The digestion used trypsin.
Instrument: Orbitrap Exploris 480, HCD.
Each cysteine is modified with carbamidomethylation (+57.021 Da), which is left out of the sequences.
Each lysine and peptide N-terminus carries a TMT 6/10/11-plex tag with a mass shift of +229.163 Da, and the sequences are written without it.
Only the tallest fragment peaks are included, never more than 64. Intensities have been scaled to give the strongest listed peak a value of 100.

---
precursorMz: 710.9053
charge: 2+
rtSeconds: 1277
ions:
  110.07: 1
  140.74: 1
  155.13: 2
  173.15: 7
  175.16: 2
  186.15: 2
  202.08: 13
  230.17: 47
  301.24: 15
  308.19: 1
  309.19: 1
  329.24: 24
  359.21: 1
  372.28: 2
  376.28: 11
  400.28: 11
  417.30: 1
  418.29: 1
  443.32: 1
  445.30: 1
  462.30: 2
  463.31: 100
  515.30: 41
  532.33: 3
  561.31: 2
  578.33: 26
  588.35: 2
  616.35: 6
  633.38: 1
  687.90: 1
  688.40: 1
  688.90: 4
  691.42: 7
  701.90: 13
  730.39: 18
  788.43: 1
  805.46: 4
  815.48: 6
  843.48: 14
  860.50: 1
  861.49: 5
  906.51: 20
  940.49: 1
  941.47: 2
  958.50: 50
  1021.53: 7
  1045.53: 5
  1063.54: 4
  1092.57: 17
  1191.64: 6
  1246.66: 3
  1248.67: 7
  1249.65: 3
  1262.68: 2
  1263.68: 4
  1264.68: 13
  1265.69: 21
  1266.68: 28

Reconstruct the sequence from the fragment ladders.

Precursor m/z = 710.9053, charge = 2+, neutral mass = 1419.796 Da.

y series read C-terminus first; origin at water plus a proton (19.018):
y1 376.28: +357.26 = K(+229.16)
y2 463.31: +87.03 = S
y3 578.33: +115.02 = perhaps D
y4 691.42: +113.09 = L/I
y5 805.46: +114.04 = N
y6 906.51: +101.05 = T
y7 1021.53: +115.02 = D
y8 1092.57: +71.04 = A
Remainder from the last y ion to MH+: 328.23 = V with the terminal +229.16

b ladder, starting at 1.007 for a proton, read from the N-terminus:
b1 329.24: +328.23 = V with the terminal +229.16
b2 400.28: +71.04 = A
b3 515.30: +115.02 = D
b4 616.35: +101.05 = T
b5 730.39: +114.04 = N
b6 843.48: +113.09 = L/I
b7 958.50: +115.02 = perhaps D
b8 1045.53: +87.03 = S
Subtracting water and the last b ion from MH+: 357.26 = K(+229.16)

Together the steps give VADTNL[gap 115.02]SK, with each open stretch written as its mass. L = Leu or Ile.

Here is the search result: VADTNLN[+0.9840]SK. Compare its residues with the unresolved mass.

N[+0.9840] weighs 115.027, for the gap of 115.02.
The peptide's calculated mass is 1419.798 Da.

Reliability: 99%
Peak identities:
230.17  tag ion
301.24  a1
329.24  b1
372.28  a2
376.28  y1
400.28  b2
445.30  y2-H2O
463.31  y2
515.30  b3
561.31  y3-NH3
578.33  y3
588.35  a4
616.35  b4
691.42  y4
701.90  p-H2O^2+
730.39  b5
788.43  y5-NH3
805.46  y5
815.48  a6
843.48  b6
906.51  y6
940.49  b7-H2O
941.47  b7-NH3
958.50  b7
1021.53  y7
1045.53  b8
1092.57  y8